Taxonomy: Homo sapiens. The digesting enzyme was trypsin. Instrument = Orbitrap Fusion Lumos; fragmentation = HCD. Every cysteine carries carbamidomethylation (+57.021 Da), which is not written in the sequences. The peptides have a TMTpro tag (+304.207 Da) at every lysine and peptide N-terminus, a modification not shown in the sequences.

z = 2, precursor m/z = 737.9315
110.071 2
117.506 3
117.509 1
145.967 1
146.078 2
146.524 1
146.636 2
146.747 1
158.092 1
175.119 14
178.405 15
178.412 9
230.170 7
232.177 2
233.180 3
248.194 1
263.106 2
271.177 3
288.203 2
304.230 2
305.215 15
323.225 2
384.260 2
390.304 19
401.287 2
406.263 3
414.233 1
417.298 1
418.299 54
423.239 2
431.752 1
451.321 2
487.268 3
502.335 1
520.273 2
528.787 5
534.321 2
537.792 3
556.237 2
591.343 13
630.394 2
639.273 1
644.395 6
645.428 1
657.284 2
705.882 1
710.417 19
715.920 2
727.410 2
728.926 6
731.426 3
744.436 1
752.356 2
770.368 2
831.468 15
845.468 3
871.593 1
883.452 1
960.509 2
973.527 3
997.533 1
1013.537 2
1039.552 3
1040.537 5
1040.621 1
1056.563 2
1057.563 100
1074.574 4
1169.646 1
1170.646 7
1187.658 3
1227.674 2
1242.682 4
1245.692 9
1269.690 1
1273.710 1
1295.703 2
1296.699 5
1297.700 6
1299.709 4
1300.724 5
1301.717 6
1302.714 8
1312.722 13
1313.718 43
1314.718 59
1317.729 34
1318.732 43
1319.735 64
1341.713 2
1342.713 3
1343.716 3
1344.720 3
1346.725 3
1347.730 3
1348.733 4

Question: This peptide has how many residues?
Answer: Length: 10 residues.

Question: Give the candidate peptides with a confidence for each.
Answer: LPESNQTLLR - 99%

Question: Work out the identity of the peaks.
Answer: 1057.563 y9+, 418.299 b1+, 390.304 a1+, 305.215 intact tag, 831.468 y7+, 175.119 y1+, 728.926 p-H2O++, 644.395 b3+, 1040.537 y9-NH3+, 1074.574 b7+, 1187.658 b8+, 271.177 y2-NH3+, 845.468 b5+, 973.527 b6+, 731.426 b4+, 1039.552 y9-H2O+, 960.509 y8+, 1056.563 b7-H2O+, 384.260 y3-NH3+, 288.203 y2+, 630.394 y5+, 401.287 y3+, 556.237 int. PESNQ, 727.410 y6-NH3+, 657.284 int. PESNQT, 502.335 y4+, 158.092 y1-NH3+, 744.436 y6+, 1169.646 b8-H2O+

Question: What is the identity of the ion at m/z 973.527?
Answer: The peak at m/z 973.527 belongs to b6+, i.e. the first 6 residues (LPESNQ), charge 1+.